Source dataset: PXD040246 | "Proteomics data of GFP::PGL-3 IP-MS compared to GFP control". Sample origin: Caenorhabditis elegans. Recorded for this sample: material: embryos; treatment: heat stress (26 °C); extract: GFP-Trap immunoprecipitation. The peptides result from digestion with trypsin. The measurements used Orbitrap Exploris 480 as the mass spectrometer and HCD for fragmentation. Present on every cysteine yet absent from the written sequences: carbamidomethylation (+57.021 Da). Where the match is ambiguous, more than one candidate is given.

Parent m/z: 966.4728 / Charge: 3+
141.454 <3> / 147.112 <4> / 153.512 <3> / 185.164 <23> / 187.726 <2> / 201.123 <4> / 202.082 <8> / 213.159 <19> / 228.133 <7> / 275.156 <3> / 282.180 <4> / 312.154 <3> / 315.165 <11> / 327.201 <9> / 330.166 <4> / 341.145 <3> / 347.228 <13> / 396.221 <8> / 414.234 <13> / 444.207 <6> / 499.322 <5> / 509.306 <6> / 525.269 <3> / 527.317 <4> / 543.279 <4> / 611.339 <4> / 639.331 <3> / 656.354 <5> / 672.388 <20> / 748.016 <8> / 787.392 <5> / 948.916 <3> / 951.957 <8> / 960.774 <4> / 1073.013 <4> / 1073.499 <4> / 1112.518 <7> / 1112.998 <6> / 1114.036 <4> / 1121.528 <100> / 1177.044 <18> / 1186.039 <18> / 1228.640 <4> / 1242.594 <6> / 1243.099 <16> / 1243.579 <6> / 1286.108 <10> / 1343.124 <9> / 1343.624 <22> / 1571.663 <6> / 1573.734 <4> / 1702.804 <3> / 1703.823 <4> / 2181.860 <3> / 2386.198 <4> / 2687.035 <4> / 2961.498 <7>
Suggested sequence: VLNSLEPNEAQESEEGEVRDPIDSIK
Confidence in the match: 90%
Monoisotopic mass: 2896.3938 Da; Mass error: +1.0 ppm; Intensity explained: 81%; Bonds covered: 12 of 25; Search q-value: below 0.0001; Protein match: Intron-binding protein aquarius (emb-4, Q9U1Q7); Taxon: Caenorhabditis elegans; Stretches of unproven order: V1-L2, N8-Q11, S13-E15, G16-D20, P21-D23, S24-I25
What each peak is: 1121.528 [y_20++] | 185.164 [a_2+] | 1343.624 [y_24++ isotope] | 672.388 [y_6+] | 213.159 [b_2+] | 1177.044 [y_21-H2O++] | 1186.039 [y_21++] | 1243.099 [y_22++ isotope] | 347.228 [y_3+] | 414.234 [b_4+] | 315.165 [int LNS] | 1286.108 [y_23++] | 327.201 [b_3+] | 1343.124 [y_24++] | 202.082 [int NS] | 396.221 [b_4-H2O+] | 1112.518 [y_20-H2O++] | 228.133 [int LN] | 444.207 [int NSLE] | 509.306 [b_5-H2O+] | 1242.594 [y_22++] | 1112.998 [y_20-NH3++] | 787.392 [y_14++] | 499.322 [a_5+] | 656.354 [b_6+] | 527.317 [b_5+] | 330.166 [int SLE] | 147.112 [y_1+] | 1073.013 [y_19++] | 201.123 [int SL] | 1228.640 [y_11+] | 341.145 [int EPN] | 639.331 [b_6-NH3+] | 1702.804 [y_15+] | 312.154 [int SLE-H2O]